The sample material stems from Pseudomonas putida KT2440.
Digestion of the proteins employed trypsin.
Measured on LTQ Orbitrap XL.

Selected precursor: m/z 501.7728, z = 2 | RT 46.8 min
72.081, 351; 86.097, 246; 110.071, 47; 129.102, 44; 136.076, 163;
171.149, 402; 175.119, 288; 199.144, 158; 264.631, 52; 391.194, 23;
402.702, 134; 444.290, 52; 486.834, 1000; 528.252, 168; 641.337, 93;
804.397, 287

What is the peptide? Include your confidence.
VVYLHSER (confidence 0.99)

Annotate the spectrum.
72.081 -> imm. V, 86.097 -> imm. L/I, 110.071 -> imm. H, 136.076 -> imm. Y, 171.149 -> a2, 175.119 -> y1, 199.144 -> b2, 264.631 -> y4++, 391.194 -> y3, 402.702 -> y6++, 528.252 -> y4, 641.337 -> y5, 804.397 -> y6

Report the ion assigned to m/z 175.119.
m/z 175.119 is identified as y1, representing the last residue (R), charge 1+.

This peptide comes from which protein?
Chromosomal replication initiator protein DnaA (dnaA, P0A116), residues 237 to 244.

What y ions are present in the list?
y1, y3, y4, y5 and y6.

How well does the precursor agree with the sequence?
The theoretical value, m/z 501.7720, yields a relative error of +1.6 ppm.